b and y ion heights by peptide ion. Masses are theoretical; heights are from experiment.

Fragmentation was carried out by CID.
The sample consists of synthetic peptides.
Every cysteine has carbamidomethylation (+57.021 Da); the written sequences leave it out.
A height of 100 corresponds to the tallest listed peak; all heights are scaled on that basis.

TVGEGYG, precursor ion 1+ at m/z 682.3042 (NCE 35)
-----
(201.1234,4) = b2,
(239.1026,7) = y2,
(258.1448,4) = b3,
(296.1241,9) = y3,
(387.1874,30) = b4,
(425.1667,9) = y4,
(444.2089,14) = b5,
(482.1881,100) = y5,
(581.2566,2) = y6,
(607.2722,93) = b6
-----

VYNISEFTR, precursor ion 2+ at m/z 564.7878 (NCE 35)
-----
(175.1190,2) = y1,
(263.1390,22) = b2,
(276.1666,6) = y2,
(377.1819,31) = b3,
(423.2350,13) = y3,
(433.7220,3) = y7(2+),
(490.2660,38) = b4,
(515.2536,5) = y8(2+),
(552.2776,18) = y4,
(577.2980,5) = b5,
(639.3097,100) = y5,
(706.3406,4) = b6,
(752.3937,26) = y6,
(853.4091,5) = b7,
(866.4366,90) = y7,
(954.4567,4) = b8,
(1029.5000,4) = y8
-----

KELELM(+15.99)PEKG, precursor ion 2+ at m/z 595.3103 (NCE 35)
-----
(204.1343,12) = y2,
(258.1448,8) = b2,
(289.1361,5) = y5(2+),
(333.1768,8) = y3,
(371.2289,10) = b3,
(380.6991,2) = b6(2+),
(430.2296,59) = y4,
(466.7415,8) = y8(2+),
(500.2715,12) = b4,
(531.2628,3) = y9(2+),
(557.7943,7) = b9(2+),
(577.2650,100) = y5,
(613.3555,19) = b5,
(690.3491,27) = y6,
(760.3909,58) = b6,
(819.3917,19) = y7,
(857.4437,3) = b7,
(932.4758,56) = y8,
(986.4863,46) = b8,
(1061.5183,49) = y9
-----

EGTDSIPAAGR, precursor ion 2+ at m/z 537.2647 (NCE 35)
-----
(232.1404,4) = y2,
(303.1775,2) = y3,
(374.2146,2) = y4,
(403.1460,3) = b4,
(471.2674,100) = y5,
(472.7434,3) = y10(2+),
(490.1780,2) = b5,
(584.3515,7) = y6,
(603.2620,12) = b6,
(671.3835,6) = y7,
(786.4105,3) = y8,
(842.3890,1) = b9,
(944.4796,2) = y10
-----

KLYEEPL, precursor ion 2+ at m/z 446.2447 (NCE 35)
-----
(229.1547,73) = y2,
(242.1863,6) = b2,
(358.1973,15) = y3,
(380.6974,30) = b6(2+),
(405.2496,10) = b3,
(487.2399,6) = y4,
(534.2922,19) = b4,
(650.3032,9) = y5,
(663.3348,100) = b5,
(760.3876,11) = b6
-----

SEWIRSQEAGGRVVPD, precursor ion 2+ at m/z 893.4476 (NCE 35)
-----
(330.1660,3) = y3,
(403.1612,8) = b3,
(429.2344,1) = y4,
(508.7434,3) = b8(2+),
(514.2620,1) = y10(2+),
(516.2453,4) = b4,
(572.7727,4) = b10(2+),
(585.3355,4) = y5,
(601.2834,1) = b11(2+),
(635.8286,6) = y12(2+),
(642.3569,5) = y6,
(672.3464,14) = b5,
(679.3340,67) = b12(2+),
(692.3706,4) = y13(2+),
(699.3784,15) = y7,
(728.8682,30) = b13(2+),
(759.3784,6) = b6,
(770.4155,51) = y8,
(778.4024,63) = b14(2+),
(785.4102,100) = y14(2+),
(826.9288,62) = b15(2+),
(849.9315,14) = y15(2+),
(899.4581,4) = y9,
(1016.4796,41) = b8,
(1027.5167,8) = y10,
(1087.5167,16) = b9,
(1114.5487,29) = y11,
(1144.5382,5) = b10,
(1201.5596,4) = b11,
(1270.6498,2) = y12,
(1456.7291,3) = b13,
(1555.7976,4) = b14
-----

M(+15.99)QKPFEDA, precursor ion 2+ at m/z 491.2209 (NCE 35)
-----
(205.0819,23) = y2,
(276.1013,16) = b2,
(324.6623,1) = b5(2+),
(334.1245,4) = y3,
(389.1836,13) = b6(2+),
(404.1962,7) = b3,
(417.7032,5) = y7(2+),
(446.6971,100) = b7(2+),
(501.2490,1) = b4,
(578.2457,17) = y5,
(648.3174,10) = b5,
(706.3406,27) = y6,
(777.3600,38) = b6,
(834.3992,2) = y7,
(892.3869,1) = b7
-----

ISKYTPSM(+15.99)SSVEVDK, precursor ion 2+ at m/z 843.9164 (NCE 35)
-----
(262.1397,3) = y2,
(329.2183,6) = b3,
(361.2082,8) = y3,
(389.2107,3) = b7(2+),
(455.7130,4) = y8(2+),
(490.2508,7) = y4,
(492.2816,24) = b4,
(547.7554,3) = y10(2+),
(549.7604,2) = b10(2+),
(589.3192,2) = y5,
(593.3293,33) = b5,
(598.2792,1) = y11(2+),
(599.2946,2) = b11(2+),
(676.3512,3) = y6,
(679.8109,3) = y12(2+),
(690.3821,2) = b6,
(713.3502,3) = b13(2+),
(743.8583,37) = y13(2+),
(763.3832,6) = y7,
(770.8636,6) = b14(2+),
(777.4141,3) = b7,
(787.3743,21) = y14(2+),
(910.4186,3) = y8,
(924.4495,3) = b8,
(997.4507,3) = y9,
(1011.4816,1) = b9,
(1094.5034,100) = y10,
(1098.5135,2) = b10,
(1195.5511,48) = y11,
(1197.5820,7) = b11,
(1326.6246,6) = b12,
(1358.6144,34) = y12,
(1425.6930,6) = b13,
(1540.7200,8) = b14
-----

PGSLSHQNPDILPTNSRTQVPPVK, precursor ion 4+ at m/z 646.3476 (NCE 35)
-----
(242.1135,3) = b3,
(290.1479,1) = b6(2+),
(308.8590,1) = y8(3+),
(343.2340,2) = y3,
(354.1772,4) = b7(2+),
(355.1976,3) = b4,
(384.7343,1) = y7(2+),
(411.1987,13) = b8(2+),
(440.2867,12) = y4,
(442.2296,16) = b5,
(459.7250,2) = b9(2+),
(462.7849,2) = y8(2+),
(479.6122,3) = y13(3+),
(506.3009,4) = y9(2+),
(517.2385,42) = b10(2+),
(539.3552,5) = y5,
(555.6492,4) = y15(3+),
(563.3224,6) = y10(2+),
(573.7805,33) = b11(2+),
(579.2885,11) = b6,
(588.0001,23) = y16(3+),
(605.6430,8) = b17(3+),
(613.8462,16) = y11(2+),
(626.0144,13) = y17(3+),
(630.3226,30) = b12(2+),
(662.3726,100) = y12(2+),
(667.4138,4) = y6,
(668.7006,4) = y18(3+),
(678.8489,3) = b13(2+),
(682.0117,3) = b19(3+),
(707.3471,6) = b7,
(714.3869,4) = y19(3+),
(715.0345,8) = b20(3+),
(718.9146,37) = y13(2+),
(729.3728,1) = b14(2+),
(743.3976,13) = y20(3+),
(747.3854,11) = b21(3+),
(768.4614,4) = y7,
(775.4567,45) = y14(2+),
(779.7364,7) = b22(3+),
(781.0923,16) = y21(3+),
(786.3943,7) = b15(2+),
(810.1030,18) = y22(3+),
(812.7592,7) = b23(3+),
(821.3900,11) = b8,
(829.9103,34) = b16(2+),
(832.9702,7) = y15(2+),
(881.4965,47) = y16(2+),
(918.4428,1) = b9,
(924.5625,2) = y8,
(938.5180,10) = y17(2+),
(1002.5472,3) = y18(2+),
(1011.5945,1) = y9,
(1022.5140,1) = b19(2+),
(1033.4697,3) = b10,
(1072.0482,2) = b20(2+),
(1146.5538,4) = b11,
(1259.6378,2) = b12
-----

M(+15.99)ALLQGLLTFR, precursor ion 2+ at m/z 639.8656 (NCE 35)
-----
(219.0798,23) = b2,
(322.1874,15) = y2,
(332.1638,55) = b3,
(353.7159,2) = y6(2+),
(417.7452,7) = y7(2+),
(423.2350,49) = y3,
(445.2479,27) = b4,
(474.2873,26) = y8(2+),
(530.8293,6) = y9(2+),
(536.3191,48) = y4,
(566.3478,3) = y10(2+),
(573.3065,30) = b5,
(630.3279,34) = b6,
(649.4032,12) = y5,
(706.4246,97) = y6,
(743.4120,22) = b7,
(834.4832,99) = y7,
(856.4961,27) = b8,
(947.5673,100) = y8,
(957.5438,10) = b9,
(1060.6514,28) = y9,
(1104.6122,3) = b10,
(1131.6885,2) = y10
-----

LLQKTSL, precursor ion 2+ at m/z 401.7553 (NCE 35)
-----
(227.1754,42) = b2,
(288.6712,5) = y5(2+),
(355.2340,5) = b3,
(448.2766,11) = y4,
(576.3351,100) = y5,
(671.4086,5) = b6,
(689.4192,5) = y6
-----

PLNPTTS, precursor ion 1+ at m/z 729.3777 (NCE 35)
-----
(207.0975,2) = y2,
(211.1441,3) = b2,
(308.1452,4) = y3,
(325.1870,100) = b3,
(405.1980,94) = y4,
(422.2398,11) = b4,
(519.2409,75) = y5,
(523.2875,25) = b5,
(624.3351,82) = b6,
(632.3250,5) = y6
-----

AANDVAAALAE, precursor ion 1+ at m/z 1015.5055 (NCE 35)
-----
(372.1514,1) = b4,
(471.2198,2) = b5,
(474.2558,2) = y5,
(542.2569,8) = b6,
(613.2940,9) = b7,
(684.3311,19) = b8,
(797.4152,24) = b9,
(868.4523,100) = b10,
(873.4312,4) = y9,
(944.4683,3) = y10
-----

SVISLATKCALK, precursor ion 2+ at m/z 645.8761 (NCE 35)
-----
(187.1077,3) = b2,
(260.1969,13) = y2,
(300.1918,5) = b3,
(331.2340,13) = y3,
(387.2238,6) = b4,
(452.7679,9) = y8(2+),
(480.7628,1) = b9(2+),
(491.2646,22) = y4,
(496.2839,41) = y9(2+),
(500.3079,2) = b5,
(516.2813,20) = b10(2+),
(552.8259,100) = y10(2+),
(571.3450,5) = b6,
(572.8234,5) = b11(2+),
(602.3601,6) = y11(2+),
(619.3596,17) = y5,
(672.3926,4) = b7,
(720.4073,37) = y6,
(791.4444,64) = y7,
(800.4876,2) = b8,
(904.5284,20) = y8,
(960.5182,12) = b9,
(991.5605,35) = y9,
(1031.5554,37) = b10,
(1104.6445,14) = y10,
(1144.6394,34) = b11
-----